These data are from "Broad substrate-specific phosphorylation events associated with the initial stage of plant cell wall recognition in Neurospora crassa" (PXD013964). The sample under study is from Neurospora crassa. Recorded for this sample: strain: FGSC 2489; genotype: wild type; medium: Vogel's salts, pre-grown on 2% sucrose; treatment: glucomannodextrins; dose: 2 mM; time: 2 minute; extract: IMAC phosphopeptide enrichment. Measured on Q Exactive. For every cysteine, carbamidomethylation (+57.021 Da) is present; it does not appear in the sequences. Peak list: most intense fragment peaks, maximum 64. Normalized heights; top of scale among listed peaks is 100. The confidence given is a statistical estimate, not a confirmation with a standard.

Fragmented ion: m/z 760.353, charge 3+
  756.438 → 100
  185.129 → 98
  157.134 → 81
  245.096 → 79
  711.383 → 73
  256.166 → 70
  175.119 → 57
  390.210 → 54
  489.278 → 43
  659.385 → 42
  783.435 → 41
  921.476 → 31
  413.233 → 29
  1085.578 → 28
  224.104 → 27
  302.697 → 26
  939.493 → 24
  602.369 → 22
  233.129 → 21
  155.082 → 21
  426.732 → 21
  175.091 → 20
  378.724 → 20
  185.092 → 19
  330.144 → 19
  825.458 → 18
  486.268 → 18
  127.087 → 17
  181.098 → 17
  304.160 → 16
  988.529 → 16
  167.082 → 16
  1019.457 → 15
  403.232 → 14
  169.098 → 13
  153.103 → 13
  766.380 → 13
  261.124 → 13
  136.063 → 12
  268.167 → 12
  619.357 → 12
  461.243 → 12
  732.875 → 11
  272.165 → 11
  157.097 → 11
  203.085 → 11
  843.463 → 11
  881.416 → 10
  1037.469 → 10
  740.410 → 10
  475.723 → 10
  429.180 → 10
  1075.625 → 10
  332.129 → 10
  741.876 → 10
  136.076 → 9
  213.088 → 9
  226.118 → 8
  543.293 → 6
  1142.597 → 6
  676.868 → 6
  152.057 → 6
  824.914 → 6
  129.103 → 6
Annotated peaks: int. GP-CO = 127.087; immonium Y = 136.076; int. GP = 155.082; int. SP-CO = 157.097; a2 = 157.134; int. SP-H2O = 167.082; int. PA = 169.098; y1 = 175.119; int. SP = 185.092; b2 = 185.129; int. PY-CO = 233.129; int. PM[Oxidation] = 245.096; int. PY = 261.124; int. PGL = 268.167; int. SPM[Oxidation] = 332.129; y7 2+ = 378.724; y3 = 390.210; y8-H3PO4 2+ = 413.233; int. SPM[Oxidation]P = 429.180; y4 = 489.278; y10-H3PO4 2+ = 543.293; y6 = 659.385; y7 = 756.438; y8-H3PO4 = 825.458; y9-H3PO4 = 988.529; y10-H3PO4 = 1085.578; y11-H3PO4 = 1142.597
Match: AISPM[Oxidation]PSPANGGPYS[Phospho]PGLVSQR - 99%
Share of listed intensity explained: 56%; Neutral mass: 2278.037 Da; Residues the ladder does not order: A1-I2, S3-S15, G17-L18, S20-Q21